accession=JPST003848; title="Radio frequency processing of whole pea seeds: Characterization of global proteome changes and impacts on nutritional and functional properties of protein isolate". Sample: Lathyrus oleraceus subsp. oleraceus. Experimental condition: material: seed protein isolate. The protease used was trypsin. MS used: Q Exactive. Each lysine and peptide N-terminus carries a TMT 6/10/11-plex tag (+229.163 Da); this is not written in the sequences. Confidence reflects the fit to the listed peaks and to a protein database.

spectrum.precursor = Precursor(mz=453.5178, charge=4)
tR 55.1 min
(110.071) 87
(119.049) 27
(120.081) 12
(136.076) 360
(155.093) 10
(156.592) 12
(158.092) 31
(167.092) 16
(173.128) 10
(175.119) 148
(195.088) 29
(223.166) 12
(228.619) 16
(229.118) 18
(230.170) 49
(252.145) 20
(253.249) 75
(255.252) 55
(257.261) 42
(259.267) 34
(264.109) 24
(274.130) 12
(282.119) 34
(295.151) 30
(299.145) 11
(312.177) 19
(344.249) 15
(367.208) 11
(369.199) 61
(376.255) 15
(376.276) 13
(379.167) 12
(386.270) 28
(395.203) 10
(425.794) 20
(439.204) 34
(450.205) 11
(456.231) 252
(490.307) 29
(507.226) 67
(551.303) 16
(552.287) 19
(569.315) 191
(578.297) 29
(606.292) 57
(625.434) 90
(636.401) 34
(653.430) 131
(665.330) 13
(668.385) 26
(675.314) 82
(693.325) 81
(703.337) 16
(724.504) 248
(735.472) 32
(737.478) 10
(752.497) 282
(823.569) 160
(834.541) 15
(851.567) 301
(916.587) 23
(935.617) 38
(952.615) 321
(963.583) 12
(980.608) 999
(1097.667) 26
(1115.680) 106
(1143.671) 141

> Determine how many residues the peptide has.
Residues: 14.

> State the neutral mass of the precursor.
Using (m/z − 1.00728) × 4, the mass is 1810.042 Da.

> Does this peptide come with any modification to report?
No, there is none to report.

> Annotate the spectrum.
b7+ = 980.608 | Imm-Y = 136.076 | a7+ = 952.615 | b6+ = 851.567 | b5+ = 752.497 | y4+ = 456.231 | a5+ = 724.504 | y5+ = 569.315 | a6+ = 823.569 | y1+ = 175.119 | b8+ = 1143.671 | b4+ = 653.430 | a8+ = 1115.680 | a4+ = 625.434 | Imm-H = 110.071 | y3+ = 369.199 | whole tag = 230.170 | internal SGH = 282.119 | b4-NH3+ = 636.401 | y4-NH3+ = 439.204 | b5-NH3+ = 735.472 | y1-NH3+ = 158.092 | y2-NH3+ = 295.151 | internal GH = 195.088 | b1+ = 386.270 | y6+ = 668.385 | internal SGH-H2O = 264.109 | y2+ = 312.177 | y5-NH3+ = 552.287 | internal VE = 229.118 | internal GH-CO = 167.092 | y5-H2O+ = 551.303 | y4++ = 228.619 | b6-NH3+ = 834.541 | y2++ = 156.592 | b7-NH3+ = 963.583 | internal LSGH = 395.203

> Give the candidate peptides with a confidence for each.
#1 RVPAVVEYVLSGHR - 99%

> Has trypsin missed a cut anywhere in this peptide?
1, located after R1.

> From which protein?
Translin-1 (KIW84_051820, A0A9D5AE82, Pisum sativum), residues 718 to 731 (shared; other genes: 3).

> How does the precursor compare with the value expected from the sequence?
m/z calculated: 453.5177. Resulting error: +0.2 ppm.

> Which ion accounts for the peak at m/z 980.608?
The signal at m/z 980.608 corresponds to b7+, namely the first 7 residues (RVPAVVE), charge 1+.